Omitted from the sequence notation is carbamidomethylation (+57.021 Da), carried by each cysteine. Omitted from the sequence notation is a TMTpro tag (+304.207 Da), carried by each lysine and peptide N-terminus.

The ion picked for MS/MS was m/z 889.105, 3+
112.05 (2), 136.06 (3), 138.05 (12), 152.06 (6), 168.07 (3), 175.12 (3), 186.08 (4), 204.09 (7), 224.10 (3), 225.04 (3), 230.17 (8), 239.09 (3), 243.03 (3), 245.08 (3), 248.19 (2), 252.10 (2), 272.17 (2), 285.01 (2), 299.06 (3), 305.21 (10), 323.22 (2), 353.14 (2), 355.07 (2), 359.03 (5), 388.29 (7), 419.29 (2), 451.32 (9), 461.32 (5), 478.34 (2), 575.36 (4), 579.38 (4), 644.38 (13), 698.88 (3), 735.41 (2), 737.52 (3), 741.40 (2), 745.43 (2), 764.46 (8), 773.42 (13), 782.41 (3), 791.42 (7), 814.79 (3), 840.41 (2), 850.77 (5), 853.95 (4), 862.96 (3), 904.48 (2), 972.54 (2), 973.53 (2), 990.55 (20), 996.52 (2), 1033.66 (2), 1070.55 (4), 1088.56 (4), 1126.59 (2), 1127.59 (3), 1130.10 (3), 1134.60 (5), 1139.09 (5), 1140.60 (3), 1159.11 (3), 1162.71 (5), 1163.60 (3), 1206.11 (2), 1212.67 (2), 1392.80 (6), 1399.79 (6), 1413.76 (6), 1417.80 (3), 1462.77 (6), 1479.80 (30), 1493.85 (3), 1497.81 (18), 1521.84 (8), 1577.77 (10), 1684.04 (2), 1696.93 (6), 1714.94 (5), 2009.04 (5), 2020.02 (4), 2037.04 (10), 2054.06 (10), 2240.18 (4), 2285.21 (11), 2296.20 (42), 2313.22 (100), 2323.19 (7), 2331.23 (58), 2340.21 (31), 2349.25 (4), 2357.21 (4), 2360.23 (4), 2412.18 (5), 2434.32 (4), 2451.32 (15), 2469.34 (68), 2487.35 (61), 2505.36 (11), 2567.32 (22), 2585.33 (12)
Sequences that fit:
- RNS(+79.97)EPAEGLRT(+79.97)PEGQQK [0.90]
Mods: phosphorylation on S3 and phosphorylation on T11
Elemental formula: C93[13C]14H181N29[15N]4O41P2
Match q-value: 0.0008
From protein: Death domain-associated protein 6 (Daxx, O35613)
Species: Mus musculus
Observed mass: 2664.293 Da
Peak labels: y1 (451.32), y2 (579.38), y4 (764.46), y6 (990.55), b1 (461.32), b2 (575.36), y6-H2O (972.54), y6-NH3 (973.53), y10-H3PO4 (1399.79), y13-H3PO4 (1696.93), b3-H3PO4 (644.38), b4-H3PO4 (773.42), b7-H3PO4 (1070.55), b10-H3PO4++ (698.88), b11-H3PO4 (1577.77), cleaved tag (305.21)

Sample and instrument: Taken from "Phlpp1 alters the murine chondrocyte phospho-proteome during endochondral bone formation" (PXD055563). The sample under study is from Mus musculus. Enzyme: trypsin. Measurements were performed with Orbitrap Fusion Lumos as the instrument.